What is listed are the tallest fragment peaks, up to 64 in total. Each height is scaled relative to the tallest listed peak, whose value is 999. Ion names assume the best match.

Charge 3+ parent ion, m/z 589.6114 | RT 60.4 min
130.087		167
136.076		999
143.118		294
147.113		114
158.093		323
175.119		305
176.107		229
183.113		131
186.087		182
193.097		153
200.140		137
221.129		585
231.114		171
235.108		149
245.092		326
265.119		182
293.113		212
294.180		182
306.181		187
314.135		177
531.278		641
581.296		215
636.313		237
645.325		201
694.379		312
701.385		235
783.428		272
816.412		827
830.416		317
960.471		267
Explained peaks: 130.09 is y(1)-NH3, 136.08 is Y immonium, 147.11 is y(1), 158.09 is a(2), 186.09 is b(2), 294.18 is y(2), 581.30 is y(4), 636.31 is y(10)-H2O++, 645.33 is y(10)++, 694.38 is y(5), 960.47 is y(7)
Leading candidate: NAYEESLEHLE[Carbamidomethyl]TFK (70%)

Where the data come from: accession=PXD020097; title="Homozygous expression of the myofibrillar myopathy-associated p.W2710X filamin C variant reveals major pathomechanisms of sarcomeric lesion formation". Sampled organism(s): Mus musculus. Laser microdissection of type I and II soleus fiber sarcoplasm; formic acid lysis, reduction/alkylation, tryptic digestion; ~200 ng peptides on UltiMate 3000 nano LC coupled to Q Exactive, label-free DDA; Mascot search, spectral counting. Experimental condition: material: soleus muscle fiber sarcoplasm, laser-microdissected; extract: tryptic digest. The sample was digested using trypsin. The peptides were measured on Q Exactive.